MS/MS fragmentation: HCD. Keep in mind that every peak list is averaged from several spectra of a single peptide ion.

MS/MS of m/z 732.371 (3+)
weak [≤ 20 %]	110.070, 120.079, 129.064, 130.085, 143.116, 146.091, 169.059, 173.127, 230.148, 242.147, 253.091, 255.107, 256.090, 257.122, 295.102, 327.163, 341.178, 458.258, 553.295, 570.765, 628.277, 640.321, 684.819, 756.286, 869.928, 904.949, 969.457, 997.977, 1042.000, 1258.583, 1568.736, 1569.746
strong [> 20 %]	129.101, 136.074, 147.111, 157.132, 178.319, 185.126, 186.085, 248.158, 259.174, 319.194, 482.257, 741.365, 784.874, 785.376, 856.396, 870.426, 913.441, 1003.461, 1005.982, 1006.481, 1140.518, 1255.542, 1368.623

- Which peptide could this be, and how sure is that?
  LAGQSGISLIDHFDTSAYATK
Certainty: confident

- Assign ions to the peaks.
  157.132 a2
185.126 b2
248.158 y2
1255.542 y11
785.376 y14++ M+1
913.441 y17++
1006.481 y19++ M+1
784.874 y14++
319.194 y3
1140.518 y10
1003.461 y9
136.074 Imm-Y
870.426 y16++ M+1
186.085 internal GQ
741.365 y7
147.111 y1
856.396 y8
482.257 y4
1005.982 y19++
129.101 y1-H2O
1368.623 y12
869.928 y16++
1569.746 y14 M+1
570.765 y10++
628.277 y11++
257.122 internal AGQ
1568.736 y14
242.147 b3
129.064 internal AG
230.148 y2-H2O
130.085 y1-NH3
110.070 Imm-H
640.321 y6
684.819 y12++
553.295 y5
253.091 internal DH
120.079 Imm-F

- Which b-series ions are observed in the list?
  b2 and b3.

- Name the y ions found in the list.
  y1, y2, y3, y4, y5, y6, y7, y8, y9, y10, y11, y12, y14, y16, y17 and y19.

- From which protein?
  3-oxoacyl-[acyl-carrier-protein] synthase 2 (fabF, P0AAI5), residues 29 to 49.